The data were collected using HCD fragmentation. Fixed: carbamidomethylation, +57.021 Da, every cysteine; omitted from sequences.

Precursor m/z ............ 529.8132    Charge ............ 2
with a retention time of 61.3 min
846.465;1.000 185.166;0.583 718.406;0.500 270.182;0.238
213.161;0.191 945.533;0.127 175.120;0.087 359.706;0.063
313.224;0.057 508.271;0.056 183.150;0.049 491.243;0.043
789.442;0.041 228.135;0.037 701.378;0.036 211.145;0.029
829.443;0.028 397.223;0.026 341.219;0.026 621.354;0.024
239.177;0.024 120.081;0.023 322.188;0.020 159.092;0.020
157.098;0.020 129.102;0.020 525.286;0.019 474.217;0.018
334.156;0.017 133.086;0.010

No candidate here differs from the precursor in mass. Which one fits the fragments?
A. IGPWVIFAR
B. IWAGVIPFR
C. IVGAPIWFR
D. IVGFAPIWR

IVGAPIWFR, choice C. Matching b and y ions: 2 for A, 3 for B, 12 for C and 6 for D.

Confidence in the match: confident
Interpreted peaks: 175.12 [y1] | 322.19 [y2] | 508.27 [y3] | 621.35 [y4] | 718.41 [y5] | 359.71 [y5(2+)] | 789.44 [y6] | 846.47 [y7] | 945.53 [y8] | 213.16 [b2] | 270.18 [b3] | 341.22 [b4] | 491.24 [y3-17] | 701.38 [y5-17] | 829.44 [y7-17] | 185.17 [a2] | 313.22 [a4] | 129.10 [internal VG-28] | 157.10 [internal VG] | 183.15 [internal PI-28] | 211.15 [internal PI] | 228.14 [internal VGA] | 334.16 [internal WF] | 397.22 [internal PIW] | 120.08 [immonium F] | 159.09 [immonium W]